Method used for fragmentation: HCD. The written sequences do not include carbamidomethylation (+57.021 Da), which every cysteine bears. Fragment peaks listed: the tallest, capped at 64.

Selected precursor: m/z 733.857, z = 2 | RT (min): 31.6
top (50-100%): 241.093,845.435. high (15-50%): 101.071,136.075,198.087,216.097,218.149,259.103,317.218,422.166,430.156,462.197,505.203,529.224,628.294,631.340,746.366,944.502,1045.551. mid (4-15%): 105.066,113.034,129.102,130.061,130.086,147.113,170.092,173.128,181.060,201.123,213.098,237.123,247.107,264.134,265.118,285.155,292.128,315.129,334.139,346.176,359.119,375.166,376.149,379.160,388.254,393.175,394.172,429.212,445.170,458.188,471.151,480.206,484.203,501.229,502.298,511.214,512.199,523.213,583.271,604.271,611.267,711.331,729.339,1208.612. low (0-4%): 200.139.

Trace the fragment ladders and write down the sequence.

Precursor at m/z 733.857 and 2+, hence neutral mass 1465.699 Da.

Start at 19.018 (water plus a proton) and follow the y series from the C-terminus:
y1 147.113: +128.095 = K
y2 218.149: +71.036 = A
y3 317.218: +99.069 = V
y4 388.254: +71.036 = A
y5 502.298: +114.044 = N
y6 631.340: +129.042 = E
y7 746.366: +115.026 = D
y8 845.435: +99.069 = V
y9 944.502: +99.067 = V
y10 1045.551: +101.049 = T
y11 1208.612: +163.061 = Y
The gap from the last y ion to the whole peptide (MH+) is 258.09, which corresponds to maybe E + E

b series, read from the N-terminus, starting from a proton (1.007):
b2 259.103: +258.096 = maybe E + E
b3 422.166: +163.063 = Y
b4 523.213: +101.047 = T

So far the sequence reads [gap 258.096]YTVVDENAVAK, with masses in place of the unread parts.

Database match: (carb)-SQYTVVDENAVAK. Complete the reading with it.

- (carb)-SQ: calculated 258.096, observed 258.096
Whole peptide: calculated 1465.705 Da, measured 1465.699.

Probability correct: 99%
Ion assignments:
101.071: immonium Q
129.102: y1-H2O
130.086: y1-NH3
136.075: immonium Y
147.113: y1
200.139: y2-H2O
201.123: y2-NH3
218.149: y2
237.123: int YT-CO
241.093: b2-H2O
247.107: int YT-H2O
259.103: b2
264.134: int QY-CO
265.118: int YT
285.155: int NAV
292.128: int QY
315.129: int ENA
317.218: y3
359.119: int DEN
375.166: int QYT-H2O
388.254: y4
393.175: int QYT
394.172: a3
422.166: b3
430.156: int DENA
458.188: int VDEN
502.298: y5
505.203: b4-H2O
523.213: b4
604.271: b5-H2O
631.340: y6
729.339: y7-NH3
746.366: y7
845.435: y8
944.502: y9
1045.551: y10
1208.612: y11